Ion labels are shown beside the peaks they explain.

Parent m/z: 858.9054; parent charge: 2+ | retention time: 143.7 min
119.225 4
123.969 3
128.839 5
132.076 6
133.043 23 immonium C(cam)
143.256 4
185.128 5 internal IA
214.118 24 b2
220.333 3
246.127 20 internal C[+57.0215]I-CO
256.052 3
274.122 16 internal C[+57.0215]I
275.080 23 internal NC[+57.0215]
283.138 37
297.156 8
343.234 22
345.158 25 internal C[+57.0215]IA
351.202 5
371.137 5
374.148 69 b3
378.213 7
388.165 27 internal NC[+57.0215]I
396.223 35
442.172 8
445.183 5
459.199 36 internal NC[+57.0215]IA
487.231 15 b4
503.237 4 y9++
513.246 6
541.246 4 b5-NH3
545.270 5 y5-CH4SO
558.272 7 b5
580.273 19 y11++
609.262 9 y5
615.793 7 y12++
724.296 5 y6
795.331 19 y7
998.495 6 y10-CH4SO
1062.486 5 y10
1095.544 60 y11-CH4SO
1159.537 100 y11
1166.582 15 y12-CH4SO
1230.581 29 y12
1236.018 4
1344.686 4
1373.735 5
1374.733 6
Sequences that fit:
1. VNC[+57.0215]IAPGPIADTEGM[+15.9949]R 0.99
Chemical formula: C70H117N21O25S2 | Calculated mass: 1715.7971 Da | Precursor error: -0.5 ppm | Backbone bonds with an ion: 9 of 15 | Protein: Peroxisomal 2,4-dienoyl-CoA reductase [(3E)-enoyl-CoA-producing] (TRIADDRAFT_31628, B3S9I0) | Location: 198-213 | Measured neutral mass: 1715.796 Da | Order taken from the database: V1-N2, P8-I9, T12-R16

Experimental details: Sample species: Trichoplax sp. H2. Protease for the digest: trypsin. The measurements used Q Exactive as the mass spectrometer and HCD for fragmentation.